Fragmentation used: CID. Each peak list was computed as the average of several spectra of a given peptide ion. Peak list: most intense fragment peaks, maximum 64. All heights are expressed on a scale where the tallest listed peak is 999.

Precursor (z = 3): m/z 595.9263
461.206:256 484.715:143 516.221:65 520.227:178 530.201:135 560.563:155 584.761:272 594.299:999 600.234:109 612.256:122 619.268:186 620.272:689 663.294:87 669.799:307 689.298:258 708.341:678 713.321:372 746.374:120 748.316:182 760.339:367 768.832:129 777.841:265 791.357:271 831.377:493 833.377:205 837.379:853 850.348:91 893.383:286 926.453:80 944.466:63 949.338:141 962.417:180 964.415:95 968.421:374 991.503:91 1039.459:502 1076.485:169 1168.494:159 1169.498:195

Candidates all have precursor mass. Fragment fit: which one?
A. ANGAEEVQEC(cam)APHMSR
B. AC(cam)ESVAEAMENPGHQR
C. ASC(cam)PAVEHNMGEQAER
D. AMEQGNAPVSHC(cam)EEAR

B, that is, AC(cam)ESVAEAMENPGHQR.

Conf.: firm, 99%
Explained peaks: 484.715 [y8++]; 520.227 [y9++]; 584.761 [y10++]; 594.299 [y5+]; 600.234 [b6-H2O+]; 620.272 [y11++]; 669.799 [y12++]; 708.341 [y6+]; 713.321 [y13++]; 768.832 [y14-H2O++]; 777.841 [y14++]; 837.379 [y7+]; 893.383 [parent++]; 968.421 [y8+]; 1039.459 [y9+]; 1168.494 [y10+]; 1169.498 [y10+ 13C]